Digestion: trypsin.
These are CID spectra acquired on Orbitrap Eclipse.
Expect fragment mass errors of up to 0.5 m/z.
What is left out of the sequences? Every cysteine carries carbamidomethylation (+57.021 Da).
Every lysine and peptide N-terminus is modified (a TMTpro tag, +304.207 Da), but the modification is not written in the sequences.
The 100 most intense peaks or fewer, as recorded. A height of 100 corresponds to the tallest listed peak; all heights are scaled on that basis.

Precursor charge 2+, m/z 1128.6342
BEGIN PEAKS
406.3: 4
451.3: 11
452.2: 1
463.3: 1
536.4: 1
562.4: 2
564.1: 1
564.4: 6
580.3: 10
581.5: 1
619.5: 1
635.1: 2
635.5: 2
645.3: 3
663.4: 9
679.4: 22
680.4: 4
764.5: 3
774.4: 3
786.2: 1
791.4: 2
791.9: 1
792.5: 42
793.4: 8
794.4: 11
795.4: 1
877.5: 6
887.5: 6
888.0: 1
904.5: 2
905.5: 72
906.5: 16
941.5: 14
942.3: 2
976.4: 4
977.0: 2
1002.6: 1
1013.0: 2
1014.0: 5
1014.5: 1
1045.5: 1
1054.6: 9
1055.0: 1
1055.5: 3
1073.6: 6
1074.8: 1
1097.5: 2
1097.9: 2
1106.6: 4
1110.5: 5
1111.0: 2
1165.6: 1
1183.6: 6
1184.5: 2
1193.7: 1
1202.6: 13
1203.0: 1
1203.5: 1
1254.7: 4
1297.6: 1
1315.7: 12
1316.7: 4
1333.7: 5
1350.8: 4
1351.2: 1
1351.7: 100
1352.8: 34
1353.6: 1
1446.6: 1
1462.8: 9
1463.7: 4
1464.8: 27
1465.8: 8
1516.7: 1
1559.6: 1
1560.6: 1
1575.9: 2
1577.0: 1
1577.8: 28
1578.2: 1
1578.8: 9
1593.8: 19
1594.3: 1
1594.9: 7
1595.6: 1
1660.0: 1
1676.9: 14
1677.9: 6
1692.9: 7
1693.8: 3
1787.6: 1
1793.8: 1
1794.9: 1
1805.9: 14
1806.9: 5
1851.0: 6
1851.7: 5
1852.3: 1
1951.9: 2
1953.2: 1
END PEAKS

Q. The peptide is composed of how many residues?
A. Its length is 15 residues.

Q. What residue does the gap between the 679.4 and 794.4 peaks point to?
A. The observed gap, 115.0, agrees with the residue mass of aspartate (D), 115.0.

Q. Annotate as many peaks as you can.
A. [(1351.7, "y9"), (905.5, "b6"), (792.5, "b5"), (1352.8, "y9 isotope"), (1577.8, "b12"), (1464.8, "y10"), (679.4, "y3"), (1593.8, "y11"), (906.5, "b6 isotope"), (1805.9, "b14"), (1676.9, "b13"), (941.5, "y5"), (1202.6, "b9"), (1315.7, "b10"), (794.4, "y4"), (451.3, "y1"), (580.3, "y2"), (1054.6, "y6"), (663.4, "b4"), (1462.8, "b11"), (793.4, "b5 isotope"), (1465.8, "y10 isotope"), (1692.9, "y12"), (1183.6, "y7"), (564.4, "b3"), (1073.6, "b8"), (1677.9, "b13 isotope"), (1851.0, "y14"), (877.5, "a6"), (887.5, "b6-H2O"), (1806.9, "b14 isotope"), (1333.7, "y9-H2O"), (1316.7, "b10 isotope"), (680.4, "y3 isotope"), (1463.7, "b11 isotope"), (1254.7, "y8"), (406.3, "b1"), (1693.8, "y12 isotope"), (774.4, "b5-H2O"), (764.5, "a5"), (645.3, "b4-H2O"), (1575.9, "y11-H2O"), (942.3, "y5 isotope"), (581.5, "y2 isotope"), (795.4, "y4 isotope"), (452.2, "y1 isotope"), (1577.0, "y11-H2O isotope"), (1074.8, "b8 isotope")]

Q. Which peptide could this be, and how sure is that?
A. TGTVELPAEIFDVEK, probability 0.99

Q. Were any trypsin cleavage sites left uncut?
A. No missed cleavages.